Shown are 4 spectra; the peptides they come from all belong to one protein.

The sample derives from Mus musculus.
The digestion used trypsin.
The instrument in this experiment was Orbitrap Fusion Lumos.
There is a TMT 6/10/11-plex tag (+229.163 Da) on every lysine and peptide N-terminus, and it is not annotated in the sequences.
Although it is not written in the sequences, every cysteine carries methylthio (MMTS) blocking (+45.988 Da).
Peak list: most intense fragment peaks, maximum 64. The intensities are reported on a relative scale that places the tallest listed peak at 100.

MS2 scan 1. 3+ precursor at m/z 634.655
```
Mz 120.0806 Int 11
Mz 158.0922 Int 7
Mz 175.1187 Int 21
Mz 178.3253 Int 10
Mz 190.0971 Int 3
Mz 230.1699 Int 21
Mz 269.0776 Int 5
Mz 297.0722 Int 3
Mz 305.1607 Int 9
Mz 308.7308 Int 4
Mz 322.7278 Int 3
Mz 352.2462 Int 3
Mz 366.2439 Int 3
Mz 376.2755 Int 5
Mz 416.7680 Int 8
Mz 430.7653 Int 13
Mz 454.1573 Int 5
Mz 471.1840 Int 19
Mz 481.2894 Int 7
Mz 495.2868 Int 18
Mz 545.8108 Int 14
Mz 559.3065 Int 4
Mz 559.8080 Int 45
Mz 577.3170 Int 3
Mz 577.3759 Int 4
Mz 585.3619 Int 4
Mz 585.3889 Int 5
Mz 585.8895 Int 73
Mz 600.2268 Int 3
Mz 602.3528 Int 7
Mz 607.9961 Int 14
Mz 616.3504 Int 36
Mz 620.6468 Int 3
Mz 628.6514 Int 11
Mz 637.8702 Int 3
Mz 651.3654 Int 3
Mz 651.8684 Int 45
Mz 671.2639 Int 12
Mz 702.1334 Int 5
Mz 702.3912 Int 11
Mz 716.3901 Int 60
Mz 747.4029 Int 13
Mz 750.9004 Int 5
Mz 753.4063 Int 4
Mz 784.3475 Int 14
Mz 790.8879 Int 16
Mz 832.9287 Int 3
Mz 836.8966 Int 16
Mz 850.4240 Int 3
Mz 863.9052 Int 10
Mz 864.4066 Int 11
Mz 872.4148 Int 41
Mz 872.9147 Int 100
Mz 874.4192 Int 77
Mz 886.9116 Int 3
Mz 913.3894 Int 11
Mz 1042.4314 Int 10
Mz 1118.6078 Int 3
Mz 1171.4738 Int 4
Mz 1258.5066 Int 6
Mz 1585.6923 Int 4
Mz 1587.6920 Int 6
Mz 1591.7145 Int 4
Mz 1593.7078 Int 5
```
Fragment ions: 175.1187: y1 +R, 471.1840: y3 +CF, 600.2268: y4 +E, 671.2639: y5 +A, 784.3475: y6 +L, 913.3894: y7 +E, 1042.4314: y8 +E, 1171.4738: y9 +E, 1258.5066: y10 +S, 322.7278: b2²⁺ +GK, 366.2439: b3²⁺ +S, 430.7653: b4²⁺ +E, 495.2868: b5²⁺ +E, 1118.6078: b6 +E, 559.8080: b6²⁺, 616.3504: b7²⁺ +L, 651.8684: b8²⁺ +A, 716.3901: b9²⁺ +E, 790.8879: b10²⁺ +C, 158.0922: y1-NH3, 305.1607: y2-NH3, 454.1573: y3-NH3, 628.6514: precursor-H2O³⁺, 269.0776: internal-CF-CO, 297.0722: internal-CF, 120.0806: Imm-F, 230.1699: intact tag
Peptide: GKSEEELAECFR
Certainty: firm

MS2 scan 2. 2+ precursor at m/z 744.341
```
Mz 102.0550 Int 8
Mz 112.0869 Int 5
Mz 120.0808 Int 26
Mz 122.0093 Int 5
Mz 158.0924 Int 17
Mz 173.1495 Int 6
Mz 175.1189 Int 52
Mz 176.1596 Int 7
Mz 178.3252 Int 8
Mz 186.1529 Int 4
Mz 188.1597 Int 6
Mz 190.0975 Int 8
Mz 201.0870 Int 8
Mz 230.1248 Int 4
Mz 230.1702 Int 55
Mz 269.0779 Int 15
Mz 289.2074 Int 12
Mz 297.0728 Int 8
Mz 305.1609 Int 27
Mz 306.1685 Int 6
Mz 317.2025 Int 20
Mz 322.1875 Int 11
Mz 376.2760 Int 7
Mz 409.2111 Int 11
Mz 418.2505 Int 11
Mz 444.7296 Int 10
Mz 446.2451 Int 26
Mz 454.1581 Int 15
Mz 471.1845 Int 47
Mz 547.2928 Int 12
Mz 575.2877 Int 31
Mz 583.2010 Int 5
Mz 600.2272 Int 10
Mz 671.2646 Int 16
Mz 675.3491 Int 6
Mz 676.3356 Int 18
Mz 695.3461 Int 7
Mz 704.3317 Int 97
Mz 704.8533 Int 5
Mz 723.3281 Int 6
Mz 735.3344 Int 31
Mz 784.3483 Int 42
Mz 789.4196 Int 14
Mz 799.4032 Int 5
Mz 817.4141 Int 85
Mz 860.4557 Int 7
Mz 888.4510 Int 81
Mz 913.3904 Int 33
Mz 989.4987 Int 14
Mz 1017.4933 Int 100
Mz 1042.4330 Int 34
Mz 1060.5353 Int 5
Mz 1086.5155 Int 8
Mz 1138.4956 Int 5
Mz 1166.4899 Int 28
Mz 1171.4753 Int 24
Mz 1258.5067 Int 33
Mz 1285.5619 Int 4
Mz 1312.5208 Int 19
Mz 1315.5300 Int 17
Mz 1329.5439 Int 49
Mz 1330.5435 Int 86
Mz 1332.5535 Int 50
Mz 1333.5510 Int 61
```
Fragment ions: 175.1189: y1 +R, 322.1875: y2 +F, 471.1845: y3 +C, 600.2272: y4 +E, 671.2646: y5 +A, 784.3483: y6 +L, 913.3904: y7 +E, 1042.4330: y8 +E, 1171.4753: y9 +E, 317.2025: b1 +S, 446.2451: b2 +E, 575.2877: b3 +E, 704.3317: b4 +E, 817.4141: b5 +L, 888.4510: b6 +A, 1017.4933: b7 +E, 1166.4899: b8 +C, 158.0924: y1-NH3, 305.1609: y2-NH3, 454.1581: y3-NH3, 583.2010: y4-NH3, 799.4032: b5-H2O, 289.2074: a1, 418.2505: a2, 547.2928: a3, 676.3356: a4, 789.4196: a5, 860.4557: a6, 989.4987: a7, 1138.4956: a8, 735.3344: precursor-H2O²⁺, 201.0870: internal-AE, 269.0779: internal-CF-CO, 297.0728: internal-CF, 102.0550: Imm-E, 112.0869: Imm-R-NH3, 120.0808: Imm-F, 230.1702: intact tag
Peptide: SEEELAECFR
Certainty: firm

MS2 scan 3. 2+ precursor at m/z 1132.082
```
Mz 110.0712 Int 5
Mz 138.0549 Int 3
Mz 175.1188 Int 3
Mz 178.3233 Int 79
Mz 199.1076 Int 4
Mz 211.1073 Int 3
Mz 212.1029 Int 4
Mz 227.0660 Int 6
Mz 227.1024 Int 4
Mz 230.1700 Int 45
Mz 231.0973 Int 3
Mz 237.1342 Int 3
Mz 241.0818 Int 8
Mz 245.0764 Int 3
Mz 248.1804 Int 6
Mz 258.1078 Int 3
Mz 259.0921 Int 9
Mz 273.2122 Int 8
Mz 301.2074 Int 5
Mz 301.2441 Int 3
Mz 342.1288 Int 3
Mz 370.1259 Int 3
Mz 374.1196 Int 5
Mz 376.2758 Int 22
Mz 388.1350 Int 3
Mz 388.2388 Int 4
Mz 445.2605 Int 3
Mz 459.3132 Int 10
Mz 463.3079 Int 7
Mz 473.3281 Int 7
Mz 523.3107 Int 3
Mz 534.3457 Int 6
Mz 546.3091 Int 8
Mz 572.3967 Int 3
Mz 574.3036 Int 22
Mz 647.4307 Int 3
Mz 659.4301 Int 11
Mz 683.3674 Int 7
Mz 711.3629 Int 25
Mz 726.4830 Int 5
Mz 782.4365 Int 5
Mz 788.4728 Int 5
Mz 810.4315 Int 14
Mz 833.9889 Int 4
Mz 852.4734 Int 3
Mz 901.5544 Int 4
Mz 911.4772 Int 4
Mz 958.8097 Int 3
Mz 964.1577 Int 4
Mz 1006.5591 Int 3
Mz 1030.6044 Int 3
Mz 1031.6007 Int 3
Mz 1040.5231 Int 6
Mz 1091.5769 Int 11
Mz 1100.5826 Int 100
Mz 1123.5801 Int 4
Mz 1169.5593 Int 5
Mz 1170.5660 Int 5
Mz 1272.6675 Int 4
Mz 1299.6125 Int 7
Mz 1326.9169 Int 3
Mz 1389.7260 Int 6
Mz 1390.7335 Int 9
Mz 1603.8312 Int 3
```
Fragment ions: 376.2758: y1 +K, 523.3107: y2 +M(ox), 852.4734: y5 +ESL, 301.2074: b1 +A, 388.2388: b2 +S, 445.2605: b3 +G, 574.3036: b4 +E, 711.3629: b5 +H, 810.4315: b6 +V, 911.4772: b7 +T, 1040.5231: b8 +E, 1169.5593: b9 +E, 459.3132: y2-CH4SO, 572.3967: y3-CH4SO, 659.4301: y4-CH4SO, 788.4728: y5-CH4SO, 901.5544: y6-CH4SO, 1030.6044: y7-CH4SO, 1389.7260: y10-CH4SO, 273.2122: a1, 546.3091: a4, 683.3674: a5, 782.4365: a6, 370.1259: internal-EEE-H2O, 388.1350: internal-EEE, 110.0712: Imm-H, 230.1700: intact tag, 1031.6007: y7-CH4SO iso1, 1170.5660: b9 iso1, 1390.7335: y10-CH4SO iso1
Peptide: ASGEHVTEEEIESLM(ox)K
Certainty: firm

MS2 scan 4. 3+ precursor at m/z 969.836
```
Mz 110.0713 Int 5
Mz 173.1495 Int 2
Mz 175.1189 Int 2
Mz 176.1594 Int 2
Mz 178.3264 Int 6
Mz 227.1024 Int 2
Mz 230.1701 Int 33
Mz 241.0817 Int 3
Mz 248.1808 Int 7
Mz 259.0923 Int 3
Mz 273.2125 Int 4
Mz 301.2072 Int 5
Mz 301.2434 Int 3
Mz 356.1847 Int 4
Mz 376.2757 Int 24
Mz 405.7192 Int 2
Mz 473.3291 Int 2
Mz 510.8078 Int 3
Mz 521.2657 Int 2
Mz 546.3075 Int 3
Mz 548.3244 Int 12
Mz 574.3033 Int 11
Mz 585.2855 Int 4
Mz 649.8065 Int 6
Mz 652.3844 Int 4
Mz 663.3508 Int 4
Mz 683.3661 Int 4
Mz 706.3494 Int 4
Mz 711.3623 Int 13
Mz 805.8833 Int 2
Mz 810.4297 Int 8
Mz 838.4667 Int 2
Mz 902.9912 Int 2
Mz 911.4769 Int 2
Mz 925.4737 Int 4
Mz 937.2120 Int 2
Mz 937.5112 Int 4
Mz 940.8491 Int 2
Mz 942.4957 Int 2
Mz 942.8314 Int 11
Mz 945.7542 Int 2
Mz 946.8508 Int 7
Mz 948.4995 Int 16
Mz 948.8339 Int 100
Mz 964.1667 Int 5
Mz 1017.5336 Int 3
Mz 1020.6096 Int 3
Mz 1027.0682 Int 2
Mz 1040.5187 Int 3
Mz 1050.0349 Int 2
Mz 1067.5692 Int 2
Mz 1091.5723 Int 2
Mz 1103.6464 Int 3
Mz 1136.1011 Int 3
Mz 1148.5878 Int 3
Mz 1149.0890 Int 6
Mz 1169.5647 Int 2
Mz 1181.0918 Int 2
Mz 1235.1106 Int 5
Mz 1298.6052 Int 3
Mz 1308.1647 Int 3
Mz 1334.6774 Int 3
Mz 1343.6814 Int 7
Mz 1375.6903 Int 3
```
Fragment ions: 376.2757: y1 +K, 548.3244: y3 +GD, 663.3508: y4 +D, 1020.6096: y5 +K, 510.8078: y5²⁺, 301.2072: b1 +A, 574.3033: b4 +SGE, 711.3623: b5 +H, 356.1847: b5²⁺, 810.4297: b6 +V, 405.7192: b6²⁺, 911.4769: b7 +T, 1040.5187: b8 +E, 1169.5647: b9 +E, 585.2855: b9²⁺, 1298.6052: b10 +E, 649.8065: b10²⁺, 706.3494: b11²⁺ +I, 1103.6464: y6-CH4SO, 273.2125: a1, 546.3075: a4, 683.3661: a5, 948.4995: precursor-CH4SO³⁺, 964.1667: precursor-NH3³⁺, 110.0713: Imm-H, 230.1701: intact tag
Peptide: ASGEHVTEEEIESLM(ox)KDGDK
Certainty: firm

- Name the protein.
  Troponin C, skeletal muscle (Tnnc2, P20801).

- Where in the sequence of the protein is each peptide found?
  GKSEEELAECFR (90-101), SEEELAECFR (92-101), ASGEHVTEEEIESLMK (122-137), ASGEHVTEEEIESLMKDGDK (122-141).

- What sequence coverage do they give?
  Sequence coverage is 20% (32 of 160 residues).